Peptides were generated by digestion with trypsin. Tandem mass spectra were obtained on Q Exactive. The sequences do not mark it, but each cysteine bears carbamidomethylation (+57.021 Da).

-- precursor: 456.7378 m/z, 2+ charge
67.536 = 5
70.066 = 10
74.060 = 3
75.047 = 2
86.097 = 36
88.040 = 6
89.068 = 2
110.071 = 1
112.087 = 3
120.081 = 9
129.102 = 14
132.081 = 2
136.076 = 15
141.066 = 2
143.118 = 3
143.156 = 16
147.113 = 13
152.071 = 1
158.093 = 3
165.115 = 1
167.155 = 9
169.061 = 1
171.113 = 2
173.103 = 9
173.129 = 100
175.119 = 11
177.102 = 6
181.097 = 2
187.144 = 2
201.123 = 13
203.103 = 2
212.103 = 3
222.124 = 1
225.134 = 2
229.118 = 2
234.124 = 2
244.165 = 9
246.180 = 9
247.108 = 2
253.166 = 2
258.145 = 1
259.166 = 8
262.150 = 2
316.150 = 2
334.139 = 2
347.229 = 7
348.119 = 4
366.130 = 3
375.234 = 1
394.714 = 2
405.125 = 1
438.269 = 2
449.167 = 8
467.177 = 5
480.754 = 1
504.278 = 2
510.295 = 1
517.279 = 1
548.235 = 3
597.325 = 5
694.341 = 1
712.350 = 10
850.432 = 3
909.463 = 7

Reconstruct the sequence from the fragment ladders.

Precursor at m/z 456.7378 and 2+, hence neutral mass 911.461 Da.

y series | from C-terminus | start H2O + H+ (19.018):
y1 147.113: +128.095 = K
y2 246.180: +99.067 = V
y3 347.229: +101.049 = T
y4 510.295: +163.066 = Y
y5 597.325: +87.030 = S
y6 712.350: +115.025 = D
Spacing between the final y ion and MH+: 200.12 = a gap consistent with L/I + S, or T + V

Take a proton (1.007) as the start and read the b series from the N-terminus:
b2 201.123: +200.116 = a gap consistent with L/I + S, or T + V
b3 316.150: +115.027 = D

Result: [200.116 Da]DSYTVK, incomplete where a mass is shown.

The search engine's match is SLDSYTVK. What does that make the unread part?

200.116: SL, 200.116 by calculation
Calculated mass 911.460 Da; observed 911.461 Da.

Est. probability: 99%
Assignments: y1 = 147.113; y2 = 246.180; y3 = 347.229; y4 = 510.295; y5 = 597.325; y6 = 712.350; b2 = 201.123; b3 = 316.150; y1-H2O = 129.102; y6-H2O = 694.341; b5-H2O = 548.235; a2 = 173.129; int. LD = 229.118; int. DSY-H2O = 348.119; int. DSY = 366.130; int. DSYT = 467.177; imm T = 74.060; imm L/I = 86.097; imm D = 88.040; imm Y = 136.076